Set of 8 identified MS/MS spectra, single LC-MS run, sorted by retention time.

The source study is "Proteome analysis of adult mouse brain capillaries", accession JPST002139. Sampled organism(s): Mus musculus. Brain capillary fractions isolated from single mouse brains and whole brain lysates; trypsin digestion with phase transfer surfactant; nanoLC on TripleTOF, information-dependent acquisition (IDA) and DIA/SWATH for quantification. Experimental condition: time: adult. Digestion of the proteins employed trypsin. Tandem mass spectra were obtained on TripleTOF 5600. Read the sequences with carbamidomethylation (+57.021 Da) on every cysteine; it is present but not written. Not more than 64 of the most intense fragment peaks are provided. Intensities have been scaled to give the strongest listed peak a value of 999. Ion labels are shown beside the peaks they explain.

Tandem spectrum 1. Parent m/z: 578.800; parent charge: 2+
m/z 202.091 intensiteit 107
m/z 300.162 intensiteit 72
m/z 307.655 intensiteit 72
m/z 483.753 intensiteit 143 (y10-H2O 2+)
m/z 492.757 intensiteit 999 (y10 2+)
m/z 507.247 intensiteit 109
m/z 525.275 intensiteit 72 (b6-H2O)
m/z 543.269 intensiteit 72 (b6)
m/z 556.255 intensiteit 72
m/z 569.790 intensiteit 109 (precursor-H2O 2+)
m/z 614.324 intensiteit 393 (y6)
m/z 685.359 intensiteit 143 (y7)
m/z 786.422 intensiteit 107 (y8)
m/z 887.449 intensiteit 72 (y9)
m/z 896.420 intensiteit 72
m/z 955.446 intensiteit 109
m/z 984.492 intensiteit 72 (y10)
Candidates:
#1 ATPTTAPGTSPR: probable
Modified residues: none; Chemical formula: C48H81N15O18; Backbone bonds with an ion: 5 of 11; Order taken from the database: A1-T2, P7-R12

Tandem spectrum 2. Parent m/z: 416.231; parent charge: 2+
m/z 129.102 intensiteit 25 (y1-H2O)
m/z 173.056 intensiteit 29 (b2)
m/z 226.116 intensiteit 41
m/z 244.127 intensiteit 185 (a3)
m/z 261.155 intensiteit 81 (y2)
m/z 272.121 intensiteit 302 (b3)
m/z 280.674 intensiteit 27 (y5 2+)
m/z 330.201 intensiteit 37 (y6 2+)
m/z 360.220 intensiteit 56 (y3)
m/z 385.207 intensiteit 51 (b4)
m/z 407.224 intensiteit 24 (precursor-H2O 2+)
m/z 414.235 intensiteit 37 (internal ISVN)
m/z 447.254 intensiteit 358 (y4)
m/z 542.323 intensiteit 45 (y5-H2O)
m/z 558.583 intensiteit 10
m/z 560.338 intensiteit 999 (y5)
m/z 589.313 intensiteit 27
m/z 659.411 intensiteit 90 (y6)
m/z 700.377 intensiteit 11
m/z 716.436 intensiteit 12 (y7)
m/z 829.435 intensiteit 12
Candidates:
#1 DGVISVNK: confident
Modified residues: none; Chemical formula: C35H62N10O13; Backbone bonds with an ion: 6 of 7; Order taken from the database: N7-K8

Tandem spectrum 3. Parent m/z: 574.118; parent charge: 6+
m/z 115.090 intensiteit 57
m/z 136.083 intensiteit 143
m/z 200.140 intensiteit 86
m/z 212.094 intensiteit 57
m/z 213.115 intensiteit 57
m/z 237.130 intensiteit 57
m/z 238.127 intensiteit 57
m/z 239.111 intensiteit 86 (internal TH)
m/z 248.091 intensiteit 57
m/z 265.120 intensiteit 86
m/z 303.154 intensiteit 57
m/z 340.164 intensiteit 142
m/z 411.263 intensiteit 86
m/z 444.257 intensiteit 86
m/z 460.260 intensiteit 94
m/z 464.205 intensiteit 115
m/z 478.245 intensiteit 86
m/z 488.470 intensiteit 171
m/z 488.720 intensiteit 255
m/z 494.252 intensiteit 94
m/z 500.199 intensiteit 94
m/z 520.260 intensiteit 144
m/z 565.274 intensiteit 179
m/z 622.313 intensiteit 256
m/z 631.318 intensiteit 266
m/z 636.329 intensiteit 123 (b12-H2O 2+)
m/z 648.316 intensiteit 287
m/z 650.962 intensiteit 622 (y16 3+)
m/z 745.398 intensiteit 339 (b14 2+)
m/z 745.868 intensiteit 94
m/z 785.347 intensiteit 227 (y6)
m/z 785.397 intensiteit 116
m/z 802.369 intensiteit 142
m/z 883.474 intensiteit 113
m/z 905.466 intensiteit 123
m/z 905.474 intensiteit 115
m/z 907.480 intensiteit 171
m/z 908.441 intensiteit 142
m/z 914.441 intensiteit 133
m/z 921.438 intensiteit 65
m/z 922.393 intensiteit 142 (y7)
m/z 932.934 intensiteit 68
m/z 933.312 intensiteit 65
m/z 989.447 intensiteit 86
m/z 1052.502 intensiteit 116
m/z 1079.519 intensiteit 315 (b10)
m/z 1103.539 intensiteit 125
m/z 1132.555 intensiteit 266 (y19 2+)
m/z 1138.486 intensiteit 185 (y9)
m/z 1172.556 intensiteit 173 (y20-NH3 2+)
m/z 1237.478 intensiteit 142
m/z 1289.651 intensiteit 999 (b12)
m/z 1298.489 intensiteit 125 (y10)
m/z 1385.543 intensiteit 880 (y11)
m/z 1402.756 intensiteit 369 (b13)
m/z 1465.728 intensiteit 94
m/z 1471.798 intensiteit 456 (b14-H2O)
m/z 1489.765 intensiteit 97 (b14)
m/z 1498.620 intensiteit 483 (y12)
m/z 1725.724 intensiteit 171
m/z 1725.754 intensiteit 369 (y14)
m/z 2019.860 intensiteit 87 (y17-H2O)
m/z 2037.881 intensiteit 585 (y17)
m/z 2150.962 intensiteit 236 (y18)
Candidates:
#1 VSIHSLGHM[Oxidation]TPILSPQNLLSCDTHHQQGCR: probable
Modified residues: oxidation on M9; Chemical formula: C143H231N47O46S3; Backbone bonds with an ion: 12 of 29; Order taken from the database: V1-T10, P15-Q16, N17-L18, D22-T23, H25-R30

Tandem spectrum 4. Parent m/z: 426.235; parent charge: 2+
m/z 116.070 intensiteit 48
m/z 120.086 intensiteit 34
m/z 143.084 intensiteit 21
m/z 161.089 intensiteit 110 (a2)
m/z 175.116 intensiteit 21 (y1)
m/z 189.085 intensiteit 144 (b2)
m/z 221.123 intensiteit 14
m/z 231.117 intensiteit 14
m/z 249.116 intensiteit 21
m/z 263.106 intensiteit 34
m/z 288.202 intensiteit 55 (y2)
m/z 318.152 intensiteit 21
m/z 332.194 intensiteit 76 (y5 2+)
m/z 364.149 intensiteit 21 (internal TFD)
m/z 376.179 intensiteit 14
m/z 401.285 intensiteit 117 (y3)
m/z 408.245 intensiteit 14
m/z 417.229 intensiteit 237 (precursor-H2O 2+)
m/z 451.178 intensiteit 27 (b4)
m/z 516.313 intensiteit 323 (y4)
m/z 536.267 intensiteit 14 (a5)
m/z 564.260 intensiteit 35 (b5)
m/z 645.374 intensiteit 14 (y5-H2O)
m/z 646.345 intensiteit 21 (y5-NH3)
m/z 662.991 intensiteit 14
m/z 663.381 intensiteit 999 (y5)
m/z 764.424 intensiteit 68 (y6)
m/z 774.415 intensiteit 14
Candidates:
#1 STFDLLR: confident
Modified residues: none; Chemical formula: C38H62N10O12; Backbone bonds with an ion: 6 of 6; Order taken from the database: none

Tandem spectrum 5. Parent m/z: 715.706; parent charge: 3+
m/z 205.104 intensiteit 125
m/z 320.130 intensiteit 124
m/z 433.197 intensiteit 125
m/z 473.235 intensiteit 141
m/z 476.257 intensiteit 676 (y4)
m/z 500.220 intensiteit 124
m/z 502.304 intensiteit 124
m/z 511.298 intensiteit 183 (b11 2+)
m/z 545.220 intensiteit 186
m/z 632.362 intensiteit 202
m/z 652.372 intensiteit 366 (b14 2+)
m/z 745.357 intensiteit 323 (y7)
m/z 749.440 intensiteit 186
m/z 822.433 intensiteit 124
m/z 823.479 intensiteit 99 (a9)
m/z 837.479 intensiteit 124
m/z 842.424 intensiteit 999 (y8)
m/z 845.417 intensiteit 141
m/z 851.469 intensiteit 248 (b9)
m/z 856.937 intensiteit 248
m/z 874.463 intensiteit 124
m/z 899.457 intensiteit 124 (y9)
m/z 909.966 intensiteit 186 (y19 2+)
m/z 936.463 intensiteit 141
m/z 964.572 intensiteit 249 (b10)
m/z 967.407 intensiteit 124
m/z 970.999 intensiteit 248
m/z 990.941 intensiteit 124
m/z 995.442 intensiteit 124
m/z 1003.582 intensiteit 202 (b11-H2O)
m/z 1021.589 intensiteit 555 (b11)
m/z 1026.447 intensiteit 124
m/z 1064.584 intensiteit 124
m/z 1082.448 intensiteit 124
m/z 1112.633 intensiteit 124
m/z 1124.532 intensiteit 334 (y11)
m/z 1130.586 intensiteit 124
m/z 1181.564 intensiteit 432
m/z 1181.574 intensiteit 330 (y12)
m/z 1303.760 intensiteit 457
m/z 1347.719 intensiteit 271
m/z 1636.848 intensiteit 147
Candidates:
#1 RGLPGALGEIGPQGPPGDPGFR: probable
Modified residues: none; Chemical formula: C95H149N29O28; Backbone bonds with an ion: 8 of 21; Order taken from the database: R1-L3, P4-E9, P12-Q13, P16-D18, P19-R22

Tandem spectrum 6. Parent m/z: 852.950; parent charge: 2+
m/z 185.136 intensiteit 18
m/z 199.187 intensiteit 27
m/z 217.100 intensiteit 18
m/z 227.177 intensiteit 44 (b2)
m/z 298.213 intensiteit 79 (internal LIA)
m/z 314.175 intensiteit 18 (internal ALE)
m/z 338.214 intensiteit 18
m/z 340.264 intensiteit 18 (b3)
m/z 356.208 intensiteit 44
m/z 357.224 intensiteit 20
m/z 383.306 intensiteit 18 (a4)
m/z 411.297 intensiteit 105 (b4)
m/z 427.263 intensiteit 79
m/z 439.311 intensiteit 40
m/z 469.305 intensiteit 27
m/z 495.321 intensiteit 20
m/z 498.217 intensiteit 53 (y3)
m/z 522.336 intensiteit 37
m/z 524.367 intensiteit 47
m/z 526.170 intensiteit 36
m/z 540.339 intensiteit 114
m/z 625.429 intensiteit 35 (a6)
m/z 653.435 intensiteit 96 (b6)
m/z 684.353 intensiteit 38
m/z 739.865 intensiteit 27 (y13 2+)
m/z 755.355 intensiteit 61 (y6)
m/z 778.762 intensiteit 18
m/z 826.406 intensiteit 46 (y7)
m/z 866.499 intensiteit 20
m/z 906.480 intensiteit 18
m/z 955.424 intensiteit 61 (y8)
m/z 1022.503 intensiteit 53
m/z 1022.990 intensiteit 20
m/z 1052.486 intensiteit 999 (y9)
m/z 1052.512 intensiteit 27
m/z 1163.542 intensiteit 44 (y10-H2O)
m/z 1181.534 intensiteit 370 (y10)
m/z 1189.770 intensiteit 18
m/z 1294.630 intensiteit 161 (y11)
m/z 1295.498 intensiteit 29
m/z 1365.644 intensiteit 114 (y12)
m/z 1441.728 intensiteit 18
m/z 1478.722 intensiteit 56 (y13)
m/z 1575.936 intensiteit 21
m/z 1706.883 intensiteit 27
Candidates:
#1 LLIALEPEAASVYCR: confident
Modified residues: only the fixed ones; Chemical formula: C76H125N19O23S; Backbone bonds with an ion: 9 of 14; Order taken from the database: A10-V12, Y13-R15

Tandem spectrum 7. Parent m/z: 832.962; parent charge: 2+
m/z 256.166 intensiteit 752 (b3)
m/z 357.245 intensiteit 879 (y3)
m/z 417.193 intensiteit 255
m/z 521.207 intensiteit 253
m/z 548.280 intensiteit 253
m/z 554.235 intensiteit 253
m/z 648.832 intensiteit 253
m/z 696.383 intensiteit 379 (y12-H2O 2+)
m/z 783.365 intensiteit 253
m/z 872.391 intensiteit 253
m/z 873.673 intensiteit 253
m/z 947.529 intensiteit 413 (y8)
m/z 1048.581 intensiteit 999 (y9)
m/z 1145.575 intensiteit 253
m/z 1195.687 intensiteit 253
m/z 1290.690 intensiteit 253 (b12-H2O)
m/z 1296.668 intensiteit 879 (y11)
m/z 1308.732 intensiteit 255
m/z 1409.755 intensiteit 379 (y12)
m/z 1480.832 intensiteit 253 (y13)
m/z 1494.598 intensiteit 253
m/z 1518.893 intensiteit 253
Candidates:
#1 ALAITFTNFVTEPLK: probable
Modified residues: none; Chemical formula: C79H125N17O22; Backbone bonds with an ion: 6 of 14; Order taken from the database: A1-L2, T5-F6, N8-E12, P13-K15

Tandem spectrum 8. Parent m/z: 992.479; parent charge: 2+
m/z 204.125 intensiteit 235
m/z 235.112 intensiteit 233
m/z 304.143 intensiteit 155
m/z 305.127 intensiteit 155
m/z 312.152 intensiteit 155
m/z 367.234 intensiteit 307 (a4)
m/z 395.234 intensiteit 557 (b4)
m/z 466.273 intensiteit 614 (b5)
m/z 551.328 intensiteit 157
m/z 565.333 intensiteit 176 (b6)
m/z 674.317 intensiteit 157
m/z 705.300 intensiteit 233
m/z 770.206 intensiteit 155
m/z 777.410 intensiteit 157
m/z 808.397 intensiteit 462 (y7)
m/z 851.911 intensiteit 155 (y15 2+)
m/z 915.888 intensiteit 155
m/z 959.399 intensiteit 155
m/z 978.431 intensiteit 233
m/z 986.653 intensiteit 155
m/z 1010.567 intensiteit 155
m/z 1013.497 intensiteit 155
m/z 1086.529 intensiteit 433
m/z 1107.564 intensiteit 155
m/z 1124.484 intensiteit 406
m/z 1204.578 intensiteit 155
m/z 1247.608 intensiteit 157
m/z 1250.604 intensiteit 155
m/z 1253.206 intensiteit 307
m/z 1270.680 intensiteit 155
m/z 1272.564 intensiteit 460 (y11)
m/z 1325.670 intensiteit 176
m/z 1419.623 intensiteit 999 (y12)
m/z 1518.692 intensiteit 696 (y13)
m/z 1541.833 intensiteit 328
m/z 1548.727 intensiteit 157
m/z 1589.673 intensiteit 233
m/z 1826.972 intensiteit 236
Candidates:
#1 [Gln->pyro-Glu]-QGLLAVFDAYDTSDKETK: probable
Modified residues: cyclisation to pyroglutamate on the N-terminus; Chemical formula: C88H134N20O32; Backbone bonds with an ion: 6 of 17; Order taken from the database: Q1-L3, D8-D11, T12-K18